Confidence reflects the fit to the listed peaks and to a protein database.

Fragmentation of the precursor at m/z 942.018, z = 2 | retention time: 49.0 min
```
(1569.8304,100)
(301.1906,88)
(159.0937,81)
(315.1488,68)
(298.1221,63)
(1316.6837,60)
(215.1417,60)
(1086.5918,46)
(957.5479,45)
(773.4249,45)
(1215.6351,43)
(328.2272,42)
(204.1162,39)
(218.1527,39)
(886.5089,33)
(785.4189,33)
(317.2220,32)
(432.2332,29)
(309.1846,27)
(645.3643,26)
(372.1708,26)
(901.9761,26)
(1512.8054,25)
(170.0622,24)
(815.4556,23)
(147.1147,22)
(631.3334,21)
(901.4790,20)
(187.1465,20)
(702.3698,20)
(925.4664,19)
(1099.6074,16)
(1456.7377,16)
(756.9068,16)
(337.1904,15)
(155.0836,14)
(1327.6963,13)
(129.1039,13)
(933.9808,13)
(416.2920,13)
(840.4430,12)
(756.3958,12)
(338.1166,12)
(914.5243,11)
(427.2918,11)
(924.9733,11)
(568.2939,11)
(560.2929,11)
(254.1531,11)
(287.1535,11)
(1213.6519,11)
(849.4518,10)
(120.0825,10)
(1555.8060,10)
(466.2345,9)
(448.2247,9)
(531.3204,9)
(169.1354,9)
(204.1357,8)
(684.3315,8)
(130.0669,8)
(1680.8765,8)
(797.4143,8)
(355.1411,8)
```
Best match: TLIVENNGQVLAAQMPGK
ID confidence: almost certain
Alternative assignments: none
Modifications: none; Backbone bonds with an ion: 15 of 17; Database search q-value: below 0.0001; Precursor neutral mass: 1882.021 Da; Residues whose order the peaks leave open: T1-L2, G8-Q9
Peak assignments: y(1) 147.11, y(2) 204.14, y(3) 301.19, y(4) 432.23, y(5) 560.29, y(6) 631.33, y(7) 702.37, y(8) 815.46, y(9) 914.52, y(11) 1099.61, y(12) 1213.65, y(13) 1327.70, y(14) 1456.74, y(15) 1555.81, b(2) 215.14, b(3) 328.23, y(1)-H2O 129.10, a(2) 187.15
Likely co-fragmented peptide: WQGPVTEEAIQNDVVAK (2+, m/z 942.49): y(2) 218.15, b(2) 315.15, y(3) 317.22, b(3) 372.17, y(4) 416.29, y(5) 531.32, b(5) 568.29, y(6) 645.36, y(7) 773.42, y(8) 886.51, y(9) 957.55, y(10) 1086.59, y(11) 1215.64, y(12) 1316.68, y(14) 1512.81, y(15) 1569.83

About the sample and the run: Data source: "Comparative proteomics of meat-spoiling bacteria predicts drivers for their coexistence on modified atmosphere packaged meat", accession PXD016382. Protease used: trypsin. Instrument and fragmentation method: Q Exactive HF-X, HCD.